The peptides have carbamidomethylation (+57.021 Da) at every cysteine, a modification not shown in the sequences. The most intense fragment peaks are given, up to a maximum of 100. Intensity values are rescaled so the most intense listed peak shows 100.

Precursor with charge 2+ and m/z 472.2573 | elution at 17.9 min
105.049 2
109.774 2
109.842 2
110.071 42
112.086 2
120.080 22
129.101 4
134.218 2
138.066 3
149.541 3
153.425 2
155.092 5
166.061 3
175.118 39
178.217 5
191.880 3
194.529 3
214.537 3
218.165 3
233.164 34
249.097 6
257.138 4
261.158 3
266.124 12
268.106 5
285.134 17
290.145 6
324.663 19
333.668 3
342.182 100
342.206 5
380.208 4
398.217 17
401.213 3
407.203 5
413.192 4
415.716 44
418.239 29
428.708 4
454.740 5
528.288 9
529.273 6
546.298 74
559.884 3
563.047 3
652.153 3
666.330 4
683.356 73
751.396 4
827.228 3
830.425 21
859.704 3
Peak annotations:
mz,ion
175.12,y1 +R
290.15,y2 +D
418.24,y3 +K
546.30,y4 +Q
683.36,y5 +H
342.18,y5 2+
830.43,y6 +F
415.72,y6 2+
261.16,b2 +IF
398.22,b3 +H
401.21,y3-NH3
528.29,y4-H2O
529.27,y4-NH3
666.33,y5-NH3
333.67,y5-NH3 2+
407.20,y6-NH3 2+
380.21,b3-H2O
233.16,a2
257.14,FH-CO internal
266.12,HQ internal
285.13,FH internal
413.19,FHQ internal
110.07,imm. H
112.09,imm. R-NH3
120.08,imm. F
Assignment: IFHQKDR
P(correct): 99%
Precursor mass error: -3.7 ppm | Backbone bonds with an ion: 6 of 6 | Order not shown by the fragments: none

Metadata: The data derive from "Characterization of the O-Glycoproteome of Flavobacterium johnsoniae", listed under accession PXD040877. Species of origin: Flavobacterium johnsoniae UW101. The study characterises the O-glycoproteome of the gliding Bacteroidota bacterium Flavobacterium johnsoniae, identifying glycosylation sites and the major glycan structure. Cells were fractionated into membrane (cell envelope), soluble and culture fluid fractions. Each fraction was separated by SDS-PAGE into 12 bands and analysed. Sample details: strain: UW101; extract: SDS-PAGE gel bands, trypsin digest. The enzyme used for digestion was trypsin. The instrument in this experiment was Orbitrap Fusion Lumos.